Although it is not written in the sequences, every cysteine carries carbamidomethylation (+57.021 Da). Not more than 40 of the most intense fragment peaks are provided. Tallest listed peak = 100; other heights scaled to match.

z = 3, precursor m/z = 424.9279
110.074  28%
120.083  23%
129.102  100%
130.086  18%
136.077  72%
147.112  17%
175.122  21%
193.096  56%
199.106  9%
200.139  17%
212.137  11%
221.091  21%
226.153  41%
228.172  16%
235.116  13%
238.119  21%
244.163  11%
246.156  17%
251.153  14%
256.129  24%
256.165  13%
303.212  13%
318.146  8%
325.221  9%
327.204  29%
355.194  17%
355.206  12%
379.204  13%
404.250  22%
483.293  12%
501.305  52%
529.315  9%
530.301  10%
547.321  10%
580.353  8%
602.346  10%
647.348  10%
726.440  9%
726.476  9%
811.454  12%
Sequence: GYVKVPKPTGVK
Probability: 90%
Not ruled out: none
Mods: none; Molecular formula: C60H101N15O15; Calculated mass: 1271.7602 Da; Share of listed intensity explained: 58%; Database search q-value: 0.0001; Protein: Serine/threonine-protein kinase MRCK beta (Cdc42bpb, Q7TT50); Position in protein: 1101-1112; Taxon: Mus musculus
Identified fragments: 147.112 y1; 404.250 y4; 501.305 y5; 251.153 y5²⁺; 726.440 y7; 221.091 b2; 547.321 b5; 129.102 y1-H2O; 130.086 y1-NH3; 483.293 y5-H2O; 529.315 b5-H2O; 193.096 a2; 238.119 internal PTG-H2O; 256.129 internal PTG; 325.221 internal KVP; 355.194 internal PTGV; 136.077 imm Y

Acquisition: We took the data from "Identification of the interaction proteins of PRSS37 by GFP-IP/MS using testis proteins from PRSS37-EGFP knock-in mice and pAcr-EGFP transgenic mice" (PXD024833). Source organism: Mus musculus. Digestion enzyme: trypsin. Instrument | TripleTOF 5600.